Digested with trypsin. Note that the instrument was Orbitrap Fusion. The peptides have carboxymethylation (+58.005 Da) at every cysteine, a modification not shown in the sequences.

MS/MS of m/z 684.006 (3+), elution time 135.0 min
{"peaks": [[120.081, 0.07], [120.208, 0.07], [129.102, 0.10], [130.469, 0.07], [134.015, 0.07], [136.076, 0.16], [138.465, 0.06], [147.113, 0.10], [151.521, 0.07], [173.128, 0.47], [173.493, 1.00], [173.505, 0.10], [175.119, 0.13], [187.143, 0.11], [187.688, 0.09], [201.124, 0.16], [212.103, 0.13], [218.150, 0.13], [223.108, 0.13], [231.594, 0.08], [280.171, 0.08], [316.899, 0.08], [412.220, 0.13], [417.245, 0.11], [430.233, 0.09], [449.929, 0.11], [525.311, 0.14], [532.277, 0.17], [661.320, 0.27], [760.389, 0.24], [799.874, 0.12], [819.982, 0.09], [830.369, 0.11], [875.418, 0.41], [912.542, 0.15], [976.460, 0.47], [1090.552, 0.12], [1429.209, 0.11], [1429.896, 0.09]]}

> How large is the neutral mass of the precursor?
2048.996 Da, the result of (m/z minus 1.00728) times 3.

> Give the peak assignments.
- y(9), 976.460
- a(2), 173.128
- y(8), 875.418
- y(6), 661.320
- y(7), 760.389
- y(5), 532.277
- b(2), 201.124
- b(5)-H2O, 525.311
- b(4)-H2O, 412.220
- y(2), 218.150
- y(4), 417.245
- b(8)-H2O, 830.369
- y(1), 147.113
- y(1)-H2O, 129.102
- b(4), 430.233

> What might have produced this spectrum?
SIQTICSGLLTDVEDQAAK [99%]

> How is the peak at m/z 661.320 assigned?
m/z 661.320 is due to y(6), that is, the last 6 residues (EDQAAK), charge 1+.

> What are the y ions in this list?
y1, y2, y4, y5, y6, y7, y8 and y9.

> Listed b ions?
b2 and b4.

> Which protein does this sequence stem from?
Lysine-specific demethylase RSBN1L (RSBN1L, Q6PCB5), residues 275 to 293.